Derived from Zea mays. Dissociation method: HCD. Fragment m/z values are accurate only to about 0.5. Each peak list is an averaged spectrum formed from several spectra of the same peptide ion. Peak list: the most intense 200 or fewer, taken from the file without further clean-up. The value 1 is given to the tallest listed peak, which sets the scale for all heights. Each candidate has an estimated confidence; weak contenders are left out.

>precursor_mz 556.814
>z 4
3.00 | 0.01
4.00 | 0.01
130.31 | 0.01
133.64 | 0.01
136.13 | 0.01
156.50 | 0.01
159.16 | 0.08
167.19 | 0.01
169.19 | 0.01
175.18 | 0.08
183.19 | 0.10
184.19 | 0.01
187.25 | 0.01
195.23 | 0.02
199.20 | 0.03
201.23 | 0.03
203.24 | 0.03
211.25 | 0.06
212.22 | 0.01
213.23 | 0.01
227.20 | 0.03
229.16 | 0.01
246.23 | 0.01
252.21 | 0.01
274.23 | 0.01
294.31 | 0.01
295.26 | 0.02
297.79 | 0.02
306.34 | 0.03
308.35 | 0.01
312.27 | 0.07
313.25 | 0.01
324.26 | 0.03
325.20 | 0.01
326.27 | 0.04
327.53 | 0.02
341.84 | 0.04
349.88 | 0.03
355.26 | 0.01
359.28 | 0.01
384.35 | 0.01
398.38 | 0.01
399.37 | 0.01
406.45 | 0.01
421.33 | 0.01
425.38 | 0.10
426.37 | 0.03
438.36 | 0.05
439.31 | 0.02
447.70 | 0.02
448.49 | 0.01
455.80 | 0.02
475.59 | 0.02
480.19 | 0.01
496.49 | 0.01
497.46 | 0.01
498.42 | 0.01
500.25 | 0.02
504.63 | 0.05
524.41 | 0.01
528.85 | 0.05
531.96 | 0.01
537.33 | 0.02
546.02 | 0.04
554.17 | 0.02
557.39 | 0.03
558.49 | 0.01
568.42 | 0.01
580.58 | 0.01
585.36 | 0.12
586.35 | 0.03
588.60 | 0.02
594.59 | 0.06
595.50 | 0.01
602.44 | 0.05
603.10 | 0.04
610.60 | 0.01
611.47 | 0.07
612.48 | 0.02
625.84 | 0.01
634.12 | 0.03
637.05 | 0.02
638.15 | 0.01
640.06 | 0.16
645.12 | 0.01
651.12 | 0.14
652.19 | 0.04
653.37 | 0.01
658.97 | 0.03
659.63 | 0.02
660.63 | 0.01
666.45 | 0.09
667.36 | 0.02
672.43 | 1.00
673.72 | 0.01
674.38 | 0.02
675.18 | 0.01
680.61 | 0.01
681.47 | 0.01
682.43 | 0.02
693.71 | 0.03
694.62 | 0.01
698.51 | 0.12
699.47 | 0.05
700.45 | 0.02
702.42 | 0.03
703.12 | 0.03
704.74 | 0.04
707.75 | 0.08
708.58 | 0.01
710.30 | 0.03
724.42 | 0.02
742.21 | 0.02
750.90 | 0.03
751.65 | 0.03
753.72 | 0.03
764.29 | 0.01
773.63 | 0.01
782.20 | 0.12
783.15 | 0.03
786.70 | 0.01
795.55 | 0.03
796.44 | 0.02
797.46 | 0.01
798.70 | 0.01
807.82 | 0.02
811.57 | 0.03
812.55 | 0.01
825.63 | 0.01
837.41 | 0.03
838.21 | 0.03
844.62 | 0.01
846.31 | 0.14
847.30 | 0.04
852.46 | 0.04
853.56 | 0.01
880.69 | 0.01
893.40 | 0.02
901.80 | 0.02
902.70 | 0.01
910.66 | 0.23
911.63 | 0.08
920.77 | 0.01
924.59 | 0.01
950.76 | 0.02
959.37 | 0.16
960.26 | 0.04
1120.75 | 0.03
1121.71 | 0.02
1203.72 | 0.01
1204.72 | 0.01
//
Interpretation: LPPPEQGSAARPVLLSWIHR 0.99
Calculated mass: 2223.2277 Da
Cleavages seen: 14 of 19
Explained peaks: 159.16: W immonium, 175.18: y1, 183.19: a2, 211.25: b2, 306.34: y4(2+), 312.27: y2, 349.88: y5(2+), 425.38: y3, 426.37: y3+i, 611.47: y4, 612.48: y4+i, 640.06: y17(3+), 651.12: b13(2+), 672.43: y18(3+), 698.51: y5, 699.47: y5+i, 702.42: b7-17, 753.72: y13(2+), 782.20: y14(2+), 811.57: y6, 812.55: y6+i, 846.31: y15(2+), 910.66: y16(2+), 959.37: y17(2+), 1120.75: y9, 1121.71: y9+i